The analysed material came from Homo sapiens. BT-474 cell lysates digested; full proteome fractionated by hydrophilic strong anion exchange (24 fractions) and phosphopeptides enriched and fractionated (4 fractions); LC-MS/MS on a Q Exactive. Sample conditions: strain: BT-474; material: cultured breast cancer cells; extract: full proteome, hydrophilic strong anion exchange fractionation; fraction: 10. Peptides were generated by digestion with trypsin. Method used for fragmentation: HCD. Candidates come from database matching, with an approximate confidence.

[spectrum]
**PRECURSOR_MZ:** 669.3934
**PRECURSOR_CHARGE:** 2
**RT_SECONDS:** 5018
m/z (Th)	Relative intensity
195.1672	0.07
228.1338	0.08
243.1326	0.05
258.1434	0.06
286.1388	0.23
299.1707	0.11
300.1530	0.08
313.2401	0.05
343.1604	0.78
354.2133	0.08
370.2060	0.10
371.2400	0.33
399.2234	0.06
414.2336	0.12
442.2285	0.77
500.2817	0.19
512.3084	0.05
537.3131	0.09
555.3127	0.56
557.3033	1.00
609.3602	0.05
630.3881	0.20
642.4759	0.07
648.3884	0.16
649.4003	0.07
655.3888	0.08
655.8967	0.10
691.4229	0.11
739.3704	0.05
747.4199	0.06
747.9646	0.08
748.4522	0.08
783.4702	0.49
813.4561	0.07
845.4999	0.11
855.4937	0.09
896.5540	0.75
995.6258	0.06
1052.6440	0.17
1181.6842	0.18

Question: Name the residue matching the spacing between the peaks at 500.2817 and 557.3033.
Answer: The two peaks differ by 57.0216; this matches glycine (G), residue mass 57.0215.

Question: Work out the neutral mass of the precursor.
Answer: (m/z − 1.00728) × 2 = 1336.772 Da.

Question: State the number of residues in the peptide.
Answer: 12 residues long.

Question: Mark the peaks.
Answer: y5 = 557.30, b3 = 343.16, b4 = 442.23, y8 = 896.55, b5 = 555.31, y7 = 783.47, y3 = 371.24, b2 = 286.14, y4 = 500.28, y11 = 1181.68, y10 = 1052.64, a4 = 414.23, internal-LGE = 300.15, y3-NH3 = 354.21, internal-EGVL = 399.22, a2 = 258.14, y9 = 995.63

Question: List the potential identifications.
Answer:
1. (carb)-IEGVLLLGEPVR	secure, 99%

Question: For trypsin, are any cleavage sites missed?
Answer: No missed cleavages.